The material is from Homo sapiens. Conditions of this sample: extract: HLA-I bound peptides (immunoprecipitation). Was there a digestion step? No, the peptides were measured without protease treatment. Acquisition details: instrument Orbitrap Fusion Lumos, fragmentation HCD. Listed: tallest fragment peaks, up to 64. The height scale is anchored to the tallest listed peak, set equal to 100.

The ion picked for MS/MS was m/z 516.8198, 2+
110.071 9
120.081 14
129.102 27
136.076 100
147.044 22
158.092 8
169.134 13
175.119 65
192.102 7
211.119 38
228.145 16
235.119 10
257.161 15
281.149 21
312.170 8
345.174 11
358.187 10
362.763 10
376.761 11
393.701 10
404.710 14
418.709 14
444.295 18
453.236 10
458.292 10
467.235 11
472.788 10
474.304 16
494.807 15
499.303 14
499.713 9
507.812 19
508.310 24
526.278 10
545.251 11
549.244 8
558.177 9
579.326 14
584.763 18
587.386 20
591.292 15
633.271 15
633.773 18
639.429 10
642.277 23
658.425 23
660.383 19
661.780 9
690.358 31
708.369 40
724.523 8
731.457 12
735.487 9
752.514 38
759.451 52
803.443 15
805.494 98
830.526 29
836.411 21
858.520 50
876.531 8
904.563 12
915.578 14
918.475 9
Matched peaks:
| m/z | ion |
|---|---|
| 175.119 | y1 +R |
| 474.304 | y4 +TVV |
| 587.386 | y5 +L |
| 658.425 | y6 +A |
| 805.494 | y7 +F |
| 228.145 | b2 +AR |
| 660.383 | b6 |
| 759.451 | b7 +V |
| 858.520 | b8 +V |
| 158.092 | y1-NH3 |
| 257.161 | y2-NH3 |
| 472.788 | y8-NH3++ |
| 211.119 | b2-NH3 |
| 358.187 | b3-NH3 |
| 731.457 | a7 |
| 830.526 | a8 |
| 507.812 | prec-H2O++ |
| 508.310 | prec-NH3++ |
| 120.081 | immonium F |
Match: ARFALTVVR
Confidence in the match: firm
Formula: C47H81N15O11
Bond coverage: 7 of 8
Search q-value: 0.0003
Source protein: Fructose-2,6-bisphosphatase TIGAR (TIGAR, Q9NQ88)
Protein positions: 2-10
Further peaks fit a co-eluting peptide: KVARAILYV, 2+, precursor 516.83. Ions: y2 281.149, b6 639.429, b7 752.514, y8 904.563, b8 915.578